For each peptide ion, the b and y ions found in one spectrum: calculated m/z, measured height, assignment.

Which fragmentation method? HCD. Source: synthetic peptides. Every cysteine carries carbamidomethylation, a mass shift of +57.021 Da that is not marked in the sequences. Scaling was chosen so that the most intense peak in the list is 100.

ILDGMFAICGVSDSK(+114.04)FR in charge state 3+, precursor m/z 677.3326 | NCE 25
175.1190(11) "y1+"
227.1754(50) "b2+"
322.1874(10) "y2+"
342.2024(11) "b3+"
399.2238(3) "b4+"
427.2118(6) "y6++"
476.7460(5) "y7++"
505.2567(5) "y8++"
530.2643(9) "b5+"
564.3253(8) "y3+"
585.2720(26) "y9++"
641.8141(17) "y10++"
651.3573(17) "y4+"
748.3698(20) "b7+"
750.8668(27) "y12++"
766.3842(22) "y5+"
816.3871(10) "y13++"
844.8978(21) "y14++"
853.4163(75) "y6+"
861.4539(8) "b8+"
902.4113(100) "y15++"
952.4847(11) "y7+"
958.9533(38) "y16++"
1009.5061(40) "y8+"
1078.5060(7) "b10+"
1169.5367(48) "y9+"
1282.6208(16) "y10+"
1353.6580(6) "y11+"

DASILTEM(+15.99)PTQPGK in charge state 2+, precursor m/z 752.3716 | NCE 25
147.1128(3) "y1+"
187.0713(6) "b2+"
204.1343(4) "y2+"
274.1034(22) "b3+"
301.1870(100) "y3+"
387.1874(21) "b4+"
429.2456(4) "y4+"
452.2157(3) "y8++"
500.2715(10) "b5+"
502.7395(3) "y9++"
559.2816(9) "y10++"
601.3192(4) "b6+"
615.8235(4) "y11++"
627.3461(32) "y6+"
659.3396(1) "y12++"
730.3618(3) "b7+"
774.3815(20) "y7+"
877.3972(11) "b8+"
903.4241(23) "y8+"
1004.4717(65) "y9+"
1117.5558(52) "y10+"
1203.5562(10) "b11+"
1230.6399(5) "y11+"
1317.6719(3) "y12+"

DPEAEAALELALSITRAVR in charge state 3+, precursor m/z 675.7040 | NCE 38
175.1190(57) "y1+"
213.0870(60) "b2+"
274.1874(4) "y2+"
342.1296(76) "b3+"
345.2245(11) "y3+"
401.7483(3) "y7++"
413.1667(23) "b4+"
458.2903(6) "y8++"
493.8089(11) "y9++"
501.3256(1) "y4+"
542.2093(13) "b5+"
550.3510(43) "y10++"
602.3733(4) "y5+"
613.2464(7) "b6+"
614.8723(31) "y11++"
671.4142(46) "y12++"
684.2835(3) "b7+"
706.9328(59) "y13++"
715.4573(3) "y6+"
742.4514(100) "y14++"
802.4894(10) "y7+"
806.9727(75) "y15++"
842.4912(88) "y16++"
907.0125(38) "y17++"
915.5734(9) "y8+"
986.6105(11) "y9+"
1099.6946(6) "y10+"
1228.7372(4) "y11+"